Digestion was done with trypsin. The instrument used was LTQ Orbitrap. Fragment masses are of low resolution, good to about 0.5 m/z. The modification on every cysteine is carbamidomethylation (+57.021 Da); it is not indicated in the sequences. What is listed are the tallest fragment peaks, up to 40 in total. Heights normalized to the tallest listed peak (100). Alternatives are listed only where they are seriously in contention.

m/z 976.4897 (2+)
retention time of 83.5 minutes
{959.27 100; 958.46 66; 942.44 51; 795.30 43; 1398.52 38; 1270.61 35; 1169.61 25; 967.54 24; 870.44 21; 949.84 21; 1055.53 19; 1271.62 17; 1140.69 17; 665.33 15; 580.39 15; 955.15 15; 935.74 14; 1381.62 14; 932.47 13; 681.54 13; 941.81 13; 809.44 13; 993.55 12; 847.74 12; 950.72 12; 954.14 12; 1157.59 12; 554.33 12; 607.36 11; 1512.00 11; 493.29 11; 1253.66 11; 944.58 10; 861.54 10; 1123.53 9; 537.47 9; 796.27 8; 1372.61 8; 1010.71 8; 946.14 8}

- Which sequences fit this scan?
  {"VLNNLQTNLFNTSSGSDK": "99%"}

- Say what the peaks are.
  493.29 (y5), 580.39 (y6), 681.54 (y7), 795.30 (y8), 942.44 (y9), 1055.53 (y10), 1169.61 (y11), 1270.61 (y12), 1398.52 (y13), 1512.00 (y14), 870.44 (y16++), 554.33 (b5), 1010.71 (b9), 1157.59 (b10), 1372.61 (b12), 1381.62 (y13-NH3), 537.47 (b5-NH3), 665.33 (b6-NH3), 993.55 (b9-NH3), 1140.69 (b10-NH3), 1253.66 (b11-H2O or y12-NH3), 967.54 (precursor-H2O++), 796.27 (y8 isotope)

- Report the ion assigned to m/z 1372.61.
  m/z 1372.61 corresponds to b12, i.e. the first 12 residues (VLNNLQTNLFNT), charge 1+.

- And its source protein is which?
  Phosphatidylinositol 4-kinase PIK1 (PIK1, P39104), residues 131 to 148.